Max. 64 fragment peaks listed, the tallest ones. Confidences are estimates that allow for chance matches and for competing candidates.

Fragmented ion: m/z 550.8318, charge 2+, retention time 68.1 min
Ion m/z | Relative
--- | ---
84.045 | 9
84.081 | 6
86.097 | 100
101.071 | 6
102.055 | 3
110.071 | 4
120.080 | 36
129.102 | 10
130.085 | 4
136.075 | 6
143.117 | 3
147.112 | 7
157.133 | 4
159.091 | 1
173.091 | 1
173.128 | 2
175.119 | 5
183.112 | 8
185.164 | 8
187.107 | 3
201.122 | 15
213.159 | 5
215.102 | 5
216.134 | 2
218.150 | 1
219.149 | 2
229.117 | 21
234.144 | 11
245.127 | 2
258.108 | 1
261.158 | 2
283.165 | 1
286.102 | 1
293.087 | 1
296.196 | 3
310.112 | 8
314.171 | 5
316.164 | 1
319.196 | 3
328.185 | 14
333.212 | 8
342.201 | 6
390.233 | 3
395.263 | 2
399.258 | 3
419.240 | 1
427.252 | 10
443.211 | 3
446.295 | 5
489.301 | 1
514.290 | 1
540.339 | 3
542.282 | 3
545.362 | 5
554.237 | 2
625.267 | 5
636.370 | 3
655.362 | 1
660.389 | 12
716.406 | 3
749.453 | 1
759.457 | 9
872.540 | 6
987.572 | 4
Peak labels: 147.112 (y1+), 234.144 (y2+), 333.212 (y3+), 446.295 (y4+), 545.362 (y5+), 660.389 (y6+), 759.457 (y7+), 872.540 (y8+), 987.572 (y9+), 229.117 (b2+), 342.201 (b3+), 655.362 (b6+), 129.102 (y1-H2O+), 130.085 (y1-NH3+), 216.134 (y2-H2O+), 201.122 (a2+), 185.164 (internal LV-CO), 187.107 (internal VS), 213.159 (internal LV), 215.102 (internal VD), 314.171 (internal VDV), 328.185 (internal DLV), 399.258 (internal VLVS), 427.252 (internal LVDV), 443.211 (internal DLVD), 84.081 (immonium K-NH3), 86.097 (immonium L/I)
Potential peptides: {"LDLVDVLVSK": "confident"}
Molecular formula: C50H89N11O16
Explained intensity: 67%
Cleavages seen: 9 of 9
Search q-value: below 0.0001
Measured neutral mass: 1099.649 Da

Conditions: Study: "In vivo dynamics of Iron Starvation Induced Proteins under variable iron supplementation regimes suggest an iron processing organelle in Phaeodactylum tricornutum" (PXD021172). The sample was taken from Phaeodactylum tricornutum. Sample conditions: material: cells. Protease: trypsin. Recorded on Q Exactive Plus.